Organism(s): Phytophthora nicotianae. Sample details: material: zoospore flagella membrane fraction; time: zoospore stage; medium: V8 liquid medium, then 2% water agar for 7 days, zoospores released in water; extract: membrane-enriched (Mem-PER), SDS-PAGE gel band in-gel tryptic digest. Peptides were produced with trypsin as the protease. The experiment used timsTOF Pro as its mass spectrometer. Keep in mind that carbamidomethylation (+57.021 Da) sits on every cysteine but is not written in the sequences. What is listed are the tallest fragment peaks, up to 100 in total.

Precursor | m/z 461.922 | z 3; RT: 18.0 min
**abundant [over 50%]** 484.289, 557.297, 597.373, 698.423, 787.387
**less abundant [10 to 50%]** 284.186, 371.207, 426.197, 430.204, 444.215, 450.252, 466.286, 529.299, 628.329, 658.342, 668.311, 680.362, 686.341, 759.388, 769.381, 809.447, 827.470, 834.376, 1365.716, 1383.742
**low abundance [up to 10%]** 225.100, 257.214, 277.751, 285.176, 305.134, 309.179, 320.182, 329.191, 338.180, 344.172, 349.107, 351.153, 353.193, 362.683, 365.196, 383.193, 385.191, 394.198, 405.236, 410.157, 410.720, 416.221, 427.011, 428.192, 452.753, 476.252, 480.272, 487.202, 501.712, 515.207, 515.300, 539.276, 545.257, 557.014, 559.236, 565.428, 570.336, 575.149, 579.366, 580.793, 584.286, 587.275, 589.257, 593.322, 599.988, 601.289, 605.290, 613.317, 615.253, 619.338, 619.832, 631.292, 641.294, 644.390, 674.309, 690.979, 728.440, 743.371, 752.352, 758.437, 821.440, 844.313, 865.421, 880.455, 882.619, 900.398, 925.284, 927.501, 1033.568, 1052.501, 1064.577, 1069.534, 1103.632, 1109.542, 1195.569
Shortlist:
  KADEIETILSHK (0.99)
PTMs: none
Elemental formula: C60H102N16O21
Bonds covered: 8 of 11
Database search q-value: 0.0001
Measured neutral mass: 1382.744 Da
Stretches of unproven order: A2-E4, S10-H11
Matched peaks:
371.21  y3
484.29  y4
597.37  y5
698.42  y6
827.47  y7
628.33  y11^2
444.22  b4
557.30  b5
686.34  b6
787.39  b7
394.20  b7^2
619.34  b11^2
353.19  y3-18
466.29  y4-18
579.37  y5-18
809.45  y7-18
405.24  y7-18^2
426.20  b4-18
769.38  b7-18
385.19  b7-18^2
529.30  a5
658.34  a6
225.10  internal SH